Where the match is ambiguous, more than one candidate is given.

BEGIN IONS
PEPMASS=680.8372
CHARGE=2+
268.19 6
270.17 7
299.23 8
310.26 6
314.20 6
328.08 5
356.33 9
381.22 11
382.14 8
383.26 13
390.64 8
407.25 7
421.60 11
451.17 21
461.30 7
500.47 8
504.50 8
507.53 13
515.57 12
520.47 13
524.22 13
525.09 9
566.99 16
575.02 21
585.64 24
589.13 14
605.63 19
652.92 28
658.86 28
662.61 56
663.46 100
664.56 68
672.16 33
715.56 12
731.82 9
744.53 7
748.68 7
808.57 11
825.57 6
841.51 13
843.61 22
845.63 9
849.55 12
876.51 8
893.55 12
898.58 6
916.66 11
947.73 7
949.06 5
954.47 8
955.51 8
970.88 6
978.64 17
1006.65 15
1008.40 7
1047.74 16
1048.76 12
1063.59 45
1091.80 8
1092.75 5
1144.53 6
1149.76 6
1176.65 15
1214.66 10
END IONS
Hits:
1. [Delta:H(2)C(2)]-ENLEEEAIIM[Oxidation]K, probability 40%
Precursor neutral mass: 1359.660 Da
Annotation:
407.25	y3
520.47	y4
849.55	y7
978.64	y8
1091.80	y9
270.17	b2
383.26	b3
841.51	b7
954.47	b8
1214.66	b10
672.16	parent-18^2
1092.75	y9 iso1

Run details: organism=Homo sapiens. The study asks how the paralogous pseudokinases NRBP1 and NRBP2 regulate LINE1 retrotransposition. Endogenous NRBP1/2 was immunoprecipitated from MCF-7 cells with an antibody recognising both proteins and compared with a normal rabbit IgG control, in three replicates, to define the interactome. Conditions of this sample: strain: MCF-7; material: cells; extract: immunoprecipitate, in-gel trypsin digest. The proteins had been digested by trypsin. The fragment scans are low resolution (about ±0.5 m/z).